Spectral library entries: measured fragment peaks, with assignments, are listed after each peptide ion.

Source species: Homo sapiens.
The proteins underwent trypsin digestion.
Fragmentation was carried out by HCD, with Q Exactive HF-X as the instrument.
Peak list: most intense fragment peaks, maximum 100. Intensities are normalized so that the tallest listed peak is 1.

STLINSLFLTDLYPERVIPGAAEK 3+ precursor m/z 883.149
189.086; 0.22 <b2>
199.180; 0.16 <LI-CO internal>
200.139; 0.16 <IN-CO internal>
201.123; 0.11 <SL internal>
202.082; 0.09 <NS internal>
217.133; 0.13
226.118; 0.11 <PGA internal>
227.175; 0.08 <LI internal>
228.134; 0.17 <IN internal>
233.164; 0.08 <LF-CO internal>
234.123; 0.16
243.108; 0.12
245.129; 0.08
258.144; 0.10 <y2-H2O>
261.160; 0.09 <LF internal>
262.118; 0.12
274.092; 0.13
276.156; 0.08 <y2>
284.160; 1.00 <b3-H2O>
297.157; 0.17 <PGAA internal>
302.171; 0.45 <b3>
315.165; 0.19 <INS internal>
339.165; 0.08
347.191; 0.09 <y3>
351.199; 0.09
390.175; 0.18
415.253; 0.11 <b4>
426.196; 0.11 <PGAAE internal>
457.761; 0.09
479.296; 0.08
500.763; 0.10
504.219; 0.14
509.771; 0.21
552.311; 0.14
554.290; 0.07 <y6-H2O>
566.311; 0.15
572.303; 0.78 <y6>
578.824; 0.13
583.825; 0.14 <y11++>
617.302; 0.16
665.362; 0.08 <y12++>
721.900; 0.13 <y13++>
732.446; 0.07
779.426; 0.08 <y14++>
807.409; 0.08
817.436; 0.07
829.938; 0.29 <y15++>
840.778; 0.21
841.121; 0.38
841.442; 0.16
852.939; 0.08
853.430; 0.09
865.434; 0.11
874.442; 0.17
886.480; 0.35 <y16++>
908.459; 0.13
914.504; 0.12
916.980; 0.12
930.986; 0.23
960.019; 0.49 <y17++>
1007.525; 0.08
1016.563; 0.22 <y18++>
1018.528; 0.10
1020.536; 0.10
1034.552; 0.12
1035.537; 0.07
1037.567; 0.07
1060.082; 0.25 <y19++>
1079.571; 0.15
1108.099; 0.08 <y20-H2O++>
1108.578; 0.13 <y20-NH3++>
1117.102; 0.43 <y20++>
1118.586; 0.15
1121.568; 0.08
1122.591; 0.08
1131.611; 0.18
1132.598; 0.10
1157.618; 0.07
1163.606; 0.07
1165.122; 0.08 <y21-NH3++>
1165.593; 0.09
1166.650; 0.38 <y11>
1173.633; 0.17 <y21++>
1201.631; 0.07
1212.139; 0.10
1212.626; 0.19
1217.641; 0.11
1226.643; 0.13
1230.669; 0.09
1234.644; 0.12
1260.670; 0.30
1278.665; 0.10
1329.692; 0.13 <y12>
1330.725; 0.08
1339.711; 0.10
1347.708; 0.10
1442.773; 0.08 <y13>
1658.877; 0.08 <y15>
1661.845; 0.13
2029.296; 0.07
Reliability: 99%

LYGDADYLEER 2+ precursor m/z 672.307
101.071; 0.18
102.055; 0.14 <immonium E>
104.863; 0.05
104.884; 0.06
105.055; 0.05
110.071; 0.30
112.087; 0.08 <immonium R-NH3>
115.108; 0.06
115.266; 0.05
120.080; 0.30
127.086; 0.06
129.066; 0.05
129.102; 0.51
130.065; 0.14
130.086; 0.12
133.061; 0.06
136.075; 1.00 <immonium Y>
140.489; 0.05
140.583; 0.05
140.602; 0.05
143.117; 0.05
147.112; 0.16
155.081; 0.08
155.117; 0.07
156.652; 0.06
156.891; 0.05
159.091; 0.09
169.133; 0.09
173.128; 0.55
175.118; 0.39 <y1>
175.587; 0.05
175.613; 0.06
175.900; 0.06
183.112; 0.07
185.092; 0.05
186.124; 0.05
187.143; 0.12
197.128; 0.05
198.321; 0.05
198.538; 0.06
199.180; 0.12
200.139; 0.06
201.122; 0.54
216.097; 0.09
218.149; 0.06
219.077; 0.07
220.465; 0.16
225.951; 0.06
227.175; 0.07
228.097; 0.07
228.132; 0.05
244.165; 0.10
249.159; 0.51 <a2>
251.149; 0.05
270.142; 0.06
272.169; 0.10
277.154; 0.10 <b2>
300.218; 0.05
300.372; 0.07
304.160; 0.07 <y2>
311.169; 0.05
314.205; 0.05
336.117; 0.05 <YGD internal>
341.179; 0.06
352.961; 0.05
384.084; 0.07
420.192; 0.04
433.202; 0.06 <y3>
468.256; 0.06
485.281; 0.37
559.322; 0.24
565.281; 0.06
593.226; 0.07
623.807; 0.05
626.314; 0.06
626.758; 0.05
632.351; 0.08
640.328; 0.15
689.378; 0.26
690.366; 0.07
709.346; 0.15 <y5>
718.419; 0.07
776.403; 0.44
780.336; 0.06
785.485; 0.05
789.388; 0.05
794.341; 0.05
824.370; 0.07 <y6>
847.439; 0.23
848.428; 0.08
851.376; 0.05
895.406; 0.08 <y7>
918.451; 0.15
919.485; 0.08
1010.432; 0.05 <y8>
1031.509; 0.07
1038.104; 0.05
1067.459; 0.37 <y9>
1143.498; 0.06
1230.519; 0.15 <y10>
Reliability: 99%

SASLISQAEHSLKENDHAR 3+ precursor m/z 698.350
147.111; 0.04
155.118; 0.04
156.644; 0.03
159.076; 0.29 <b2>
173.128; 0.17 <SL-CO internal>
175.119; 0.11 <y1>
198.239; 0.02
199.179; 0.05
200.101; 0.03 <QA internal>
201.086; 0.05 <AE internal>
201.123; 0.15 <SL internal>
215.139; 0.03
225.544; 0.03
228.097; 0.24 <b3-H2O>
229.097; 0.03
246.108; 0.35 <b3>
246.153; 0.04 <y2>
259.311; 0.02
272.168; 0.07
287.133; 0.03 <SQA internal>
290.318; 0.03
290.426; 0.03
300.111; 0.03
300.317; 0.03
306.144; 0.03
313.185; 0.10
326.695; 0.02
331.195; 0.09 <a4>
341.181; 0.30 <b4-H2O>
352.257; 0.03
352.439; 0.03
352.529; 0.03
352.893; 0.02
353.001; 0.03
353.181; 0.02
359.192; 0.18 <b4>
383.168; 0.03
383.215; 0.26 <y3>
419.408; 0.04
419.524; 0.02
420.373; 0.03
444.280; 0.03
449.412; 0.03
465.211; 0.03
506.460; 0.03
507.605; 0.03
541.263; 0.03
541.592; 0.03
553.230; 0.02
569.303; 0.03
578.952; 0.05
592.262; 0.03
603.800; 0.09 <y10++>
612.280; 0.06 <y5>
626.644; 0.03
645.662; 0.11 <y17+++>
666.334; 0.04
668.316; 0.08 <y11++>
676.806; 0.03
677.352; 0.03
680.339; 0.02
681.332; 0.02
689.338; 0.05
689.829; 0.02
692.347; 0.04 <prec-H2O+++>
693.002; 0.03
695.328; 0.03 <y12-NH3++>
703.840; 0.12 <y12++>
741.319; 0.07 <y6>
758.862; 0.03 <y13-H2O++>
759.351; 0.12 <y13-NH3++>
767.862; 0.09 <y13++>
782.356; 0.04
793.376; 0.03
802.377; 0.06 <y14-H2O++>
802.872; 0.10 <y14-NH3++>
811.384; 1.00 <y14++>
853.371; 0.03
858.913; 0.09 <y15-H2O++>
861.406; 0.03
866.425; 0.03
867.926; 0.56 <y15++>
883.442; 0.03
887.740; 0.03
924.470; 0.14 <y16++>
929.413; 0.04
935.445; 0.03
946.438; 0.03
947.451; 0.03
959.471; 0.04 <y17-NH3++>
967.985; 0.32 <y17++>
982.505; 0.07 <y8>
992.503; 0.05
1069.527; 0.09 <y9>
1206.585; 0.05 <y10>
1239.541; 0.03
1797.513; 0.09
1840.387; 0.02
2031.455; 0.04
2077.332; 0.03
Reliability: 99%

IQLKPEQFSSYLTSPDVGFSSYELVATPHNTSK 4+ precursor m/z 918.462
276.134; 0.05 <QF internal>
284.161; 0.09
300.118; 0.08 <SPD internal>
312.154; 0.13 <PDV internal>
320.124; 0.06
335.192; 0.06 <y3>
342.177; 0.05 <y6++>
355.160; 0.13 <PEQ internal>
355.233; 0.18 <b3>
371.193; 0.06
399.185; 0.05 <SPDV internal>
435.154; 0.05
449.235; 0.11 <y4>
488.249; 0.08
492.779; 0.07 <b8++>
502.228; 0.06 <PEQF internal>
516.245; 0.09 <PDVGF internal>
527.290; 0.05 <b9-H2O++>
536.293; 0.05 <b9++>
561.800; 0.17
570.806; 0.19 <b10-H2O++>
579.807; 0.09 <b10++>
585.273; 0.06
586.294; 0.14 <y5>
589.263; 0.06 <PEQFS internal>
603.272; 0.09 <PDVGFS internal>
638.341; 0.05
638.837; 0.06
639.330; 0.05
647.344; 0.11
652.337; 0.11 <b11-H2O++>
661.335; 0.08 <b11++>
665.335; 0.06 <y6-H2O>
672.294; 0.05
683.346; 1.00 <y6>
683.664; 0.09 <y19+++>
690.313; 0.06
704.367; 0.06
759.400; 0.08 <b13-H2O++>
766.366; 0.06
767.372; 0.06 <y14++>
768.405; 0.09 <b13++>
784.390; 0.45 <y7>
802.912; 0.08 <b14-H2O++>
804.387; 0.06
837.471; 0.12 <b7>
838.457; 0.06
841.523; 0.06
855.428; 0.76 <y8>
869.419; 0.12 <y16++>
870.434; 0.07
883.419; 0.05
885.961; 0.05
899.455; 0.05
900.447; 0.05
909.437; 0.08 <b16-NH3++>
937.473; 0.05 <y9-NH3>
952.440; 0.08
954.496; 0.41 <y9>
967.469; 0.06 <y18-H2O++>
982.414; 0.11
984.559; 0.08 <b8>
987.497; 0.05 <b18-NH3++>
1004.541; 0.05
1015.991; 0.12 <y19-H2O++>
1024.999; 0.80 <y19++>
1035.505; 0.05
1053.515; 0.06
1059.509; 0.05 <y20-H2O++>
1062.505; 0.06
1067.579; 0.23 <y10>
1068.528; 0.32 <y20++>
1069.015; 0.27
1071.592; 0.09 <b9>
1072.575; 0.05
1080.534; 0.09
1095.493; 0.12
1110.536; 0.06 <y21-NH3++>
1119.042; 0.28 <y21++>
1140.602; 0.18 <b10-H2O>
1158.615; 0.20 <b10>
1175.581; 0.10 <y22++>
1182.546; 0.06
1193.593; 0.08
1194.578; 0.12
1196.618; 0.19 <y11>
1250.618; 0.05
1265.596; 0.08
1303.653; 0.05 <b11-H2O>
1321.664; 0.22 <b11>
1323.655; 0.08
1359.682; 0.12 <y12>
1366.649; 0.05
1434.747; 0.08 <b12>
1446.713; 0.13 <y13>
1533.741; 0.20 <y14>
1535.767; 0.10
1622.827; 0.05 <b14>
1680.808; 0.06 <y15>
1737.836; 0.19 <y16>
Reliability: 99%